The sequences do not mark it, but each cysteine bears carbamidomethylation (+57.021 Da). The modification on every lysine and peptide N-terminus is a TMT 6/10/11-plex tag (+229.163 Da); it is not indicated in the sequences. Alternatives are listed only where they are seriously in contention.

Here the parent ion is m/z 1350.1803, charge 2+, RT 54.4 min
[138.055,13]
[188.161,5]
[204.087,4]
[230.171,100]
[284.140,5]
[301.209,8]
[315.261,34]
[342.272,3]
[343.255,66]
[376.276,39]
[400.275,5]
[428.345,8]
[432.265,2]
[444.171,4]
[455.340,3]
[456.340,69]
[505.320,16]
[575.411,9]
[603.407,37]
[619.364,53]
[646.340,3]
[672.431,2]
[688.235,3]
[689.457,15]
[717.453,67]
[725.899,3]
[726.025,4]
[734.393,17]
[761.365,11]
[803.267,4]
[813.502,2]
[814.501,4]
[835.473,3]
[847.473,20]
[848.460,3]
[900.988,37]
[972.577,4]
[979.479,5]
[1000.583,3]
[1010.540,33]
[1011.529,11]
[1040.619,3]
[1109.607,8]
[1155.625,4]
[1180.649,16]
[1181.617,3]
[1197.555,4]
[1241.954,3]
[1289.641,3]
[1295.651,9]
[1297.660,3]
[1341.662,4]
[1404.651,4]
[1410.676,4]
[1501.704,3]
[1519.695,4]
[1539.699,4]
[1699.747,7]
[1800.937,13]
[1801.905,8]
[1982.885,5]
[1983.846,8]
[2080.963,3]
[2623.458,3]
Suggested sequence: ILFNPWCEDDAVYLDNEK
P(correct): 0.99
PTMs: only the fixed ones; Elemental formula: C117[13C]8H185N25[15N]2O37S; Calculated monoisotopic mass: 2698.3354 Da; Source protein: Coagulation factor XIII A chain (F13A1, P00488); Observed mass: 2698.346 Da; Peptide ends: one end was not made by the enzyme
Marked peaks:
* 376.276 = y1
* 505.320 = y2
* 619.364 = y3
* 734.393 = y4
* 847.473 = y5
* 1010.540 = y6
* 1109.607 = y7
* 1180.649 = y8
* 1295.651 = y9
* 1410.676 = y10
* 1699.747 = y12
* 1982.885 = y14
* 343.255 = b1
* 456.340 = b2
* 603.407 = b3
* 717.453 = b4
* 814.501 = b5
* 1000.583 = b6
* 1289.641 = b8
* 1519.695 = b10
* 2080.963 = b15
* 761.365 = y11-H2O++
* 1501.704 = b10-H2O
* 315.261 = a1
* 428.345 = a2
* 575.411 = a3
* 689.457 = a4
* 1341.662 = precursor-NH3++
* 284.140 = int. PW
* 444.171 = int. PWC
* 803.267 = int. PWCEDD
* 230.171 = whole tag

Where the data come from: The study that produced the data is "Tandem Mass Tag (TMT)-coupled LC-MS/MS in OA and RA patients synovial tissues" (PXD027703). organism=Homo sapiens. Quantitative proteomics comparing synovial tissue from rheumatoid arthritis and osteoarthritis patients undergoing joint replacement. Patient samples were pooled into three groups per disease, TMT-labelled, combined into one multiplex and fractionated by high pH reversed phase; each run is one fraction of the mixed sample. Conditions of this sample: run type: fraction series; material: synovial tissue; mixed groups: rheumatoid arthritis pools and osteoarthritis pools; extract: high pH reversed-phase peptide fraction. The protein sample was treated with trypsin for digestion. Instrument = Q Exactive; fragmentation = HCD.